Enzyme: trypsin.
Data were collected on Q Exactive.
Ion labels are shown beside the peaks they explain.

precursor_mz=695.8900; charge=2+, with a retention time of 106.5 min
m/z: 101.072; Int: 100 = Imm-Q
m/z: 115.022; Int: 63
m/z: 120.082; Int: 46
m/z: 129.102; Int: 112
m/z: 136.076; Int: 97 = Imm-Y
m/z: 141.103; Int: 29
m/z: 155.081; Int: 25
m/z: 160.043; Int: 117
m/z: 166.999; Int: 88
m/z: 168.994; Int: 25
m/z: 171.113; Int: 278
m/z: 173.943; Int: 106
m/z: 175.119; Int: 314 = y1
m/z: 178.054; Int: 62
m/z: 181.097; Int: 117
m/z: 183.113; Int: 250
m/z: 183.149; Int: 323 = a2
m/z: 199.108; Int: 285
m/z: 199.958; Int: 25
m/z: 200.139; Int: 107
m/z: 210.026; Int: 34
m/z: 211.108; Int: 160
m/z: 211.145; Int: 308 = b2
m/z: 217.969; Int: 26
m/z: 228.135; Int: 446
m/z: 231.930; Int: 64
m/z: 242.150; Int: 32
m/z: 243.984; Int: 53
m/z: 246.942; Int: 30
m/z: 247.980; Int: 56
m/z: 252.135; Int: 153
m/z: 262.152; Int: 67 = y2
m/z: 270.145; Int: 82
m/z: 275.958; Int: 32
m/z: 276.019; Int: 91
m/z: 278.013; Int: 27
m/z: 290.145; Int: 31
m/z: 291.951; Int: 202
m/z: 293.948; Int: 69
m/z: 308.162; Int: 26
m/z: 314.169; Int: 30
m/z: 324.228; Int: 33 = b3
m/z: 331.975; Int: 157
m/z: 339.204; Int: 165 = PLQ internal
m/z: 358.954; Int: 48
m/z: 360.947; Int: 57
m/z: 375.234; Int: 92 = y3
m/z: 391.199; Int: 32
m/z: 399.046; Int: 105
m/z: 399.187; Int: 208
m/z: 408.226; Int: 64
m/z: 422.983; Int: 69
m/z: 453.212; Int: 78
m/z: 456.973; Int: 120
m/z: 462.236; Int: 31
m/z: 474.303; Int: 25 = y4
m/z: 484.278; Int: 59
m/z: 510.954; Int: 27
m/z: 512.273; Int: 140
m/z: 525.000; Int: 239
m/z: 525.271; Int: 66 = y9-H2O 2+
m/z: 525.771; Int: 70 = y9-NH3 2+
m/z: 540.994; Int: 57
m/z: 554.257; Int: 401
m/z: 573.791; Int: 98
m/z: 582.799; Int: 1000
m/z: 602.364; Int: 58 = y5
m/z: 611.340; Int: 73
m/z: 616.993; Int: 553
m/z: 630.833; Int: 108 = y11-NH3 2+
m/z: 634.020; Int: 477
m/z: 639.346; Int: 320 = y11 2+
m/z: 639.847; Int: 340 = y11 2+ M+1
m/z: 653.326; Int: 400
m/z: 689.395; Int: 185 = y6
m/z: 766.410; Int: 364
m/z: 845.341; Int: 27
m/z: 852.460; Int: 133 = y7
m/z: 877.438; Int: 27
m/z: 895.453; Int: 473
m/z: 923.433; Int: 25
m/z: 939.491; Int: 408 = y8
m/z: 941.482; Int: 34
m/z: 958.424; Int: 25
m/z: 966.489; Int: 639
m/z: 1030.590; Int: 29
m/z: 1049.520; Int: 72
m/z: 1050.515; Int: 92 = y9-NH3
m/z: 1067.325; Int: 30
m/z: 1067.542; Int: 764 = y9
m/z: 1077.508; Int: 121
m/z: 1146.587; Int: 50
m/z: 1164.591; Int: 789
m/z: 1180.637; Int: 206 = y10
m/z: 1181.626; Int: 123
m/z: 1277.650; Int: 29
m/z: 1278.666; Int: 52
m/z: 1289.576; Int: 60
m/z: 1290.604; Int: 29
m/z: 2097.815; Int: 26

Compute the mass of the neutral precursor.
In daltons, 1389.765, from (m/z − 1.00728) × 2.

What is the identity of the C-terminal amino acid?
It is arginine (R).

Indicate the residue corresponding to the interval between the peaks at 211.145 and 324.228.
Gap of 113.083 observed, consistent with residue mass 113.084 for leucine or isoleucine (L/I).

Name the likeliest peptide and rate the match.
1) IPLQSYSQVISR (99%)

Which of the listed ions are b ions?
b2 and b3.

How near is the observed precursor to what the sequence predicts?
Theoretical m/z = 695.8881, thus error = +2.8 ppm.